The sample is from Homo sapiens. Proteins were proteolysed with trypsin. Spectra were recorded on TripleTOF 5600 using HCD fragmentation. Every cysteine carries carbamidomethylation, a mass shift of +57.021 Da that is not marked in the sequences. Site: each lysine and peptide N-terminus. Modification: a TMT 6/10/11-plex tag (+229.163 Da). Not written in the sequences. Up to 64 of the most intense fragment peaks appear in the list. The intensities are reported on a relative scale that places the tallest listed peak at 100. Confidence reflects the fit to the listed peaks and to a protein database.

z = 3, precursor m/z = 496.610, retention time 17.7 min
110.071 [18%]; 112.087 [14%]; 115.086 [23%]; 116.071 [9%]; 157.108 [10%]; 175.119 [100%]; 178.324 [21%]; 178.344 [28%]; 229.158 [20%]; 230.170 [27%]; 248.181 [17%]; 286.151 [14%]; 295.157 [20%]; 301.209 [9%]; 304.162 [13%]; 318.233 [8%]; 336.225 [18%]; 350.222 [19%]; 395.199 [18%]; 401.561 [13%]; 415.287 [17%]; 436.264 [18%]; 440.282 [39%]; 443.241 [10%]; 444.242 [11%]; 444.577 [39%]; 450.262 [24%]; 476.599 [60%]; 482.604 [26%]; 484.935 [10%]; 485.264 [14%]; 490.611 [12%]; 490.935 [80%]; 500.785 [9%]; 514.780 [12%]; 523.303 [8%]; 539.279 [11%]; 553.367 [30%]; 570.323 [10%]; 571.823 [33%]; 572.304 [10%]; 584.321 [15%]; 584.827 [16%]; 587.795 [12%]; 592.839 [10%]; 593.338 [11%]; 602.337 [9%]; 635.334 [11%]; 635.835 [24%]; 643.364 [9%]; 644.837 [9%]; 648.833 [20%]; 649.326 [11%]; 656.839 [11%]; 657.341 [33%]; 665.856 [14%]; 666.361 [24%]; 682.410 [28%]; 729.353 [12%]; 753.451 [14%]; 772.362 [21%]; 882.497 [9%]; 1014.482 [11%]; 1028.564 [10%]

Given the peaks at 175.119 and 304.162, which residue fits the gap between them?
Here the gap is 129.043, a match for glutamate (E) with its residue mass of 129.043.

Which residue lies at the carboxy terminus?
Arginine [R].

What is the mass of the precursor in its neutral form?
The value is 1486.808 Da, the product of (m/z − 1.00728) and 3.

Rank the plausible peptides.
ARLEAEERER, 0.99

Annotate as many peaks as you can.
immonium R-NH3 112.09, y1-H2O 157.11, y1 175.12, b2++ 229.16, tag ion 230.17, y2-H2O 286.15, y4++ 295.16, b1 301.21, y2 304.16, b4++ 350.22, y6++ 395.20, b2-NH3 440.28, y3-NH3 443.24, b6++ 450.26, precursor-H2O+++ 490.61, precursor-NH3+++ 490.94, b7++ 514.78, b3-NH3 553.37, b8-NH3++ 584.32, b8-NH3++ isotope 584.83, b8++ 592.84, b8++ isotope 593.34, b9-NH3++ 648.83, b4-NH3 682.41, b5-NH3 753.45, y6-NH3 772.36, b6-NH3 882.50, y8-NH3 1014.48, b7 1028.56

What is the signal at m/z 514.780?
What appears at m/z 514.780 is b7++, namely the first 7 residues (ARLEAEE), charge 2+.